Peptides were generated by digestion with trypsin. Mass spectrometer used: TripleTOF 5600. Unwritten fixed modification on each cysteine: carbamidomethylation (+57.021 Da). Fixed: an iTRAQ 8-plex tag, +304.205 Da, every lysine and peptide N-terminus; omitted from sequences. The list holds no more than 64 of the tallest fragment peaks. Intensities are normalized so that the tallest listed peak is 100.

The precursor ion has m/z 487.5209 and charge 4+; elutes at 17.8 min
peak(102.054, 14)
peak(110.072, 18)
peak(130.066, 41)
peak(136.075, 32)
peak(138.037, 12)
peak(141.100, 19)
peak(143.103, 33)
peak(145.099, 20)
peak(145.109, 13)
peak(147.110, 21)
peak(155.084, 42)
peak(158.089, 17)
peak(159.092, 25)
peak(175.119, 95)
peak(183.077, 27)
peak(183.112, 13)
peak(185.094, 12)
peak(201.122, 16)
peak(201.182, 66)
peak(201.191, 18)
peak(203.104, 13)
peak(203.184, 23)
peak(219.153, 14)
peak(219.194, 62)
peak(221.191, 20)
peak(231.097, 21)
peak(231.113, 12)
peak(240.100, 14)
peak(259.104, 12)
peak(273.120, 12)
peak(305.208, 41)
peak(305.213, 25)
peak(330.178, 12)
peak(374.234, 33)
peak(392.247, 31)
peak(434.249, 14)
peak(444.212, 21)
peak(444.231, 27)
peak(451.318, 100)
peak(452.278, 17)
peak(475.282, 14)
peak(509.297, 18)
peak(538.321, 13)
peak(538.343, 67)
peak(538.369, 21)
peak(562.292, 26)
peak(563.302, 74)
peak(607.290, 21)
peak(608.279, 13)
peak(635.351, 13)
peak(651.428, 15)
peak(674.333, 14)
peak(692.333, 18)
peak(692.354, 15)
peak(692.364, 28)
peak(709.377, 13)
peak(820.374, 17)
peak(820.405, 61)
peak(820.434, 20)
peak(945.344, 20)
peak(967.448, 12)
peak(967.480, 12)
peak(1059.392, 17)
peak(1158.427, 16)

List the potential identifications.
SGNEQFVTELSK
Estimated confidence: 0.99

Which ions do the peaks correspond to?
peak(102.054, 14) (imm E)
peak(110.072, 18) (?)
peak(130.066, 41) (?)
peak(136.075, 32) (?)
peak(138.037, 12) (?)
peak(141.100, 19) (?)
peak(143.103, 33) (?)
peak(145.099, 20) (?)
peak(145.109, 13) (?)
peak(147.110, 21) (?)
peak(155.084, 42) (?)
peak(158.089, 17) (?)
peak(159.092, 25) (?)
peak(175.119, 95) (?)
peak(183.077, 27) (?)
peak(183.112, 13) (?)
peak(185.094, 12) (?)
peak(201.122, 16) (?)
peak(201.182, 66) (?)
peak(201.191, 18) (?)
peak(203.104, 13) (?)
peak(203.184, 23) (?)
peak(219.153, 14) (?)
peak(219.194, 62) (?)
peak(221.191, 20) (?)
peak(231.097, 21) (?)
peak(231.113, 12) (?)
peak(240.100, 14) (?)
peak(259.104, 12) (?)
peak(273.120, 12) (?)
peak(305.208, 41) (?)
peak(305.213, 25) (cleaved tag)
peak(330.178, 12) (?)
peak(374.234, 33) (?)
peak(392.247, 31) (b(1))
peak(434.249, 14) (?)
peak(444.212, 21) (?)
peak(444.231, 27) (?)
peak(451.318, 100) (y(1))
peak(452.278, 17) (?)
peak(475.282, 14) (?)
peak(509.297, 18) (?)
peak(538.321, 13) (?)
peak(538.343, 67) (y(2))
peak(538.369, 21) (?)
peak(562.292, 26) (?)
peak(563.302, 74) (b(3))
peak(607.290, 21) (?)
peak(608.279, 13) (?)
peak(635.351, 13) (?)
peak(651.428, 15) (y(3))
peak(674.333, 14) (b(4)-H2O)
peak(692.333, 18) (?)
peak(692.354, 15) (b(4))
peak(692.364, 28) (?)
peak(709.377, 13) (?)
peak(820.374, 17) (?)
peak(820.405, 61) (b(5))
peak(820.434, 20) (?)
peak(945.344, 20) (?)
peak(967.448, 12) (?)
peak(967.480, 12) (b(6))
peak(1059.392, 17) (?)
peak(1158.427, 16) (?)

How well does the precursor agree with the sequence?
Against the calculated m/z of 487.5215, the error is -1.3 ppm.

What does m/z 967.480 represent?
Ion: b(6). m/z: 967.480. Corresponds to the first 6 residues (SGNEQF), charge 1+.

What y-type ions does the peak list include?
y1, y2 and y3.